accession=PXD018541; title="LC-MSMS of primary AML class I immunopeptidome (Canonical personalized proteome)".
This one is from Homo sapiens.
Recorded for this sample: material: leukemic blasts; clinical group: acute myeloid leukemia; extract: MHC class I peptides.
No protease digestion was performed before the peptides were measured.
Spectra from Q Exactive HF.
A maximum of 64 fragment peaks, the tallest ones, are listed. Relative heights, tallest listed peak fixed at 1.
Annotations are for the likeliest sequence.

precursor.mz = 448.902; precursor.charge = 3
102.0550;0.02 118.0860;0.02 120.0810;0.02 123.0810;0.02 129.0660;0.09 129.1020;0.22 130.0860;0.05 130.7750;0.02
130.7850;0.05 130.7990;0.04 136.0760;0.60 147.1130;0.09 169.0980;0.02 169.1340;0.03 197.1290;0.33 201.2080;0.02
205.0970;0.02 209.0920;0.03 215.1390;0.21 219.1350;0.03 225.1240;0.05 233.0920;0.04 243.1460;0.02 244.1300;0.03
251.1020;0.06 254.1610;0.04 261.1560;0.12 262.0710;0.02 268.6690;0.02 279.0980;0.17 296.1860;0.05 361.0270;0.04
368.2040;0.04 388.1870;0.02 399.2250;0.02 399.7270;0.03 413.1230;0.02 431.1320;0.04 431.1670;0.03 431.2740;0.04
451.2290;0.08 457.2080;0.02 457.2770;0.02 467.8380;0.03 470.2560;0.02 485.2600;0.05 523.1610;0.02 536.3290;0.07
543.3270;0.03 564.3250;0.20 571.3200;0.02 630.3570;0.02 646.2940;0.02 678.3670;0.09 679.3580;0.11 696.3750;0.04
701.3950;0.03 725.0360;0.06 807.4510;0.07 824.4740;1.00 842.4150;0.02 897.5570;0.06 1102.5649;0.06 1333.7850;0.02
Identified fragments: {"147.1130": "y1 +K", "261.1560": "y2 +N", "457.2770": "y4 +PV", "571.3200": "y5 +N", "824.4740": "y7 +PR", "470.2560": "y8²⁺ +D", "1102.5649": "y9 +Y", "129.1020": "y1-H2O", "130.0860": "y1-NH3", "243.1460": "y2-H2O", "244.1300": "y2-NH3", "807.4510": "y7-NH3", "225.1240": "b2-H2O", "388.1870": "b3-H2O", "102.0550": "a1", "215.1390": "a2", "169.1340": "internal PV-CO", "197.1290": "internal PV", "251.1020": "internal YD-CO", "254.1610": "internal PR", "279.0980": "internal YD", "368.2040": "internal PRN", "564.3250": "internal PRNPV", "678.3670": "internal PRNPVN", "136.0760": "imm(Y)"}
Best match: EIYDPRNPVNK (0.99)
Modified residues: none
Theoretical neutral mass: 1343.6834 Da
Intensity explained: 72%
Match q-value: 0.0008
Taxon: Homo sapiens